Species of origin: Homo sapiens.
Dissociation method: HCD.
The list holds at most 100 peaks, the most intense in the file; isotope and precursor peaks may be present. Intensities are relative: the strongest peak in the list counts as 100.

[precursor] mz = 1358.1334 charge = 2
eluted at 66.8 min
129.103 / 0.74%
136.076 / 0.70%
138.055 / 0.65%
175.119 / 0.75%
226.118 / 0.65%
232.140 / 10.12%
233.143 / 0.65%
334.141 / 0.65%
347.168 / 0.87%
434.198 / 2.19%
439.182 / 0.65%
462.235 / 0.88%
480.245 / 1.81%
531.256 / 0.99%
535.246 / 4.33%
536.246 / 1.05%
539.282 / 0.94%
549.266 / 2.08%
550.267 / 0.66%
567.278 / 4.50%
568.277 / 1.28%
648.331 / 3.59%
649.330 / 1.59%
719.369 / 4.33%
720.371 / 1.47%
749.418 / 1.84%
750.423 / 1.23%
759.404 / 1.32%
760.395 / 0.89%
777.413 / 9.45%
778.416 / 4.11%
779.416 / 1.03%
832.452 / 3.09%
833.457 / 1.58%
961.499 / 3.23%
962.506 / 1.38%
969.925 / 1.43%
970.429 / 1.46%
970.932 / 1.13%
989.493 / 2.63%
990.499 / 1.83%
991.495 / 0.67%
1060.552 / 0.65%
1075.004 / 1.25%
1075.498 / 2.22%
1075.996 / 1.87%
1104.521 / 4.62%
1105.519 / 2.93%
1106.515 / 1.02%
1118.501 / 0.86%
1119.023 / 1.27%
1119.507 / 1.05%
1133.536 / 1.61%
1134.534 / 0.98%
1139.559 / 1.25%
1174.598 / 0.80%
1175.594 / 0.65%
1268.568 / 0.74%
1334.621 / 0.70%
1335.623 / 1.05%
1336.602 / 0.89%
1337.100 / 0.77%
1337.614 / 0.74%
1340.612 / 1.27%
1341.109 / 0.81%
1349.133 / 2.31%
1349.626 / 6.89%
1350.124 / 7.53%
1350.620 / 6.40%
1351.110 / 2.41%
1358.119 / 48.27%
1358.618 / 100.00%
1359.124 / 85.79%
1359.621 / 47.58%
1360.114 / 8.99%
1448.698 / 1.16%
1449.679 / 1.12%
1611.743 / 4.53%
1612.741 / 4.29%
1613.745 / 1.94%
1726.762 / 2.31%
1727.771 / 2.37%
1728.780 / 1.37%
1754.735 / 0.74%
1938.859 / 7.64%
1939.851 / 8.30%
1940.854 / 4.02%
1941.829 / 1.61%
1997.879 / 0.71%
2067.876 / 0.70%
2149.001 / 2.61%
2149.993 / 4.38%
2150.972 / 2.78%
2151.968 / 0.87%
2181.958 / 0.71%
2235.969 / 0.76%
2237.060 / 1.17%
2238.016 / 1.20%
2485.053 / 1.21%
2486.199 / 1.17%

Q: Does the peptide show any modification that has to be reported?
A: Yes. Present: carbamidomethylation on C13.

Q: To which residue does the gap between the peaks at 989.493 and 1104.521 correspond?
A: The residue mass of aspartate (D) is 115.027, which matches the gap of 115.028.

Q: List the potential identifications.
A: KSTYSPLPDDYNC[Carbamidomethyl]NVELALTSDGR [very high]

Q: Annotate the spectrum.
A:
136.076 → immonium Y
175.119 → y1
232.140 → y2
233.143 → y2 iso1
347.168 → y3
434.198 → y4
439.182 → STYS internal
462.235 → b4-H2O
480.245 → b4
535.246 → y5
536.246 → y5 iso1
539.282 → a5
549.266 → b5-H2O
550.267 → b5-H2O iso1
567.278 → b5
568.277 → b5 iso1
648.331 → y6
649.330 → y6 iso1
719.369 → y7
720.371 → y7 iso1
749.418 → a7
750.423 → a7 iso1
759.404 → b7-H2O
760.395 → b7-NH3
777.413 → b7
778.416 → b7 iso1
779.416 → b7 iso2
832.452 → y8
833.457 → y8 iso1
961.499 → y9
962.506 → y9 iso1
969.925 → y17^2+
970.429 → y17^2+ iso1
970.932 → y17^2+ iso2
989.493 → b9
990.499 → b9 iso1
991.495 → b9 iso2
1060.552 → y10
1075.004 → y19^2+
1075.498 → y19^2+ iso1
1075.996 → y19^2+ iso2
1104.521 → b10
1105.519 → b10 iso1
1106.515 → b10 iso2
1118.501 → y20^2+
1174.598 → y11
1175.594 → y11 iso1
1334.621 → y12
1335.623 → y12 iso1
1349.133 → precursor-H2O^2+
1349.626 → precursor-NH3^2+
1350.124 → precursor-NH3^2+ iso1
1350.620 → precursor-NH3^2+ iso2
1351.110 → precursor-NH3^2+ iso3
1448.698 → y13
1611.743 → y14
1612.741 → y14 iso1
1613.745 → y14 iso2
1726.762 → y15
1727.771 → y15 iso1
1728.780 → y15 iso2
1754.735 → b15
1938.859 → y17
1939.851 → y17 iso1
1940.854 → y17 iso2
2149.001 → y19
2149.993 → y19 iso1

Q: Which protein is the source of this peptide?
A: Large ribosomal subunit protein mL42 (MRPL42, Q9Y6G3), residues 33 to 56.

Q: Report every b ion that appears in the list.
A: b4, b5, b7, b9, b10 and b15.

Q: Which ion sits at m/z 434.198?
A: The peak at m/z 434.198 is y4: the last 4 residues (SDGR), charge 1+.

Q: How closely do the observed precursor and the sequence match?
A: From the calculated m/z, 1358.1320, an error of +1.1 ppm follows.